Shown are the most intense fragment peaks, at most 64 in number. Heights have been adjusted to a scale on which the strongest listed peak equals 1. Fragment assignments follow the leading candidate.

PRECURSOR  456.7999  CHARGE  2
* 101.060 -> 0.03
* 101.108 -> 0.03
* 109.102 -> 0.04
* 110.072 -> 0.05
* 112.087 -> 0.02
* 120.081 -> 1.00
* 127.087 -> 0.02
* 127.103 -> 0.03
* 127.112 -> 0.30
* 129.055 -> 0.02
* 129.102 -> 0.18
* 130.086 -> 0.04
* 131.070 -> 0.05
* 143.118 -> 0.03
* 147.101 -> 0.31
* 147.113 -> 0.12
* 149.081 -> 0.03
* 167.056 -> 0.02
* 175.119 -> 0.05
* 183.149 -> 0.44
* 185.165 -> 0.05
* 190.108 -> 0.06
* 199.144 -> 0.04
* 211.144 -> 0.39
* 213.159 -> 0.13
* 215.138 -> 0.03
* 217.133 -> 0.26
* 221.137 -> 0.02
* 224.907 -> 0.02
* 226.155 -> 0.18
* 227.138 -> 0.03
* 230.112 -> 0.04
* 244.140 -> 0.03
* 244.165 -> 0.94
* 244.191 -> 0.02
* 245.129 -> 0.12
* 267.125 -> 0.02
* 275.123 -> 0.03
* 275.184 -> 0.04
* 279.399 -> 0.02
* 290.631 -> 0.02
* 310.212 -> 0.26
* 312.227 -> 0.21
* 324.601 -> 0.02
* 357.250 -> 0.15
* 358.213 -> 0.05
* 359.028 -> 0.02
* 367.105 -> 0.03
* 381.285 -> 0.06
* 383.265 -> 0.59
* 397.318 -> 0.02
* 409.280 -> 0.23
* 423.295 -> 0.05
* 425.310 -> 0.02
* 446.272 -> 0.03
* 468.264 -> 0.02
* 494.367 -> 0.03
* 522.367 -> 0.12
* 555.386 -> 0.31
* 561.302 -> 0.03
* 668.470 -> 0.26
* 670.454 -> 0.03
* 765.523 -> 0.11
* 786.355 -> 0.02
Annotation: Imm-K = 101.108 | Imm-F = 120.081 | y1-18 = 129.102 | y1-17 = 130.086 | y1 = 147.113 | int PL-28 = 183.149 | int LV-28 = 185.165 | int VV = 199.144 | int PL = 211.144 | int LV = 213.159 | a2 = 217.133 | y2-18 = 226.155 | y2-17 = 227.138 | y2 = 244.165 | b2 = 245.129 | int PLV = 310.212 | int LVV = 312.227 | y3 = 357.250 | b3 = 358.213 | y7^2 = 383.265 | int PLVV = 409.280 | int LVVL = 425.310 | int PLVVL = 522.367 | y5 = 555.386 | y6 = 668.470 | y7 = 765.523
Best hit: FPLVVLPK
Certainty: 99%
PTMs: none | Explained intensity: 78% | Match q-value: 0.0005 | Neutral mass: 911.585 Da

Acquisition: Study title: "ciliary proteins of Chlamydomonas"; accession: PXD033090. Source organism: Chlamydomonas reinhardtii. The sample: strain: 21gr (CC-1690, mt+); genotype: wild type; material: cilia. The protease used was trypsin. The mass spectrometer used was Q Exactive HF, with HCD as the fragmentation method.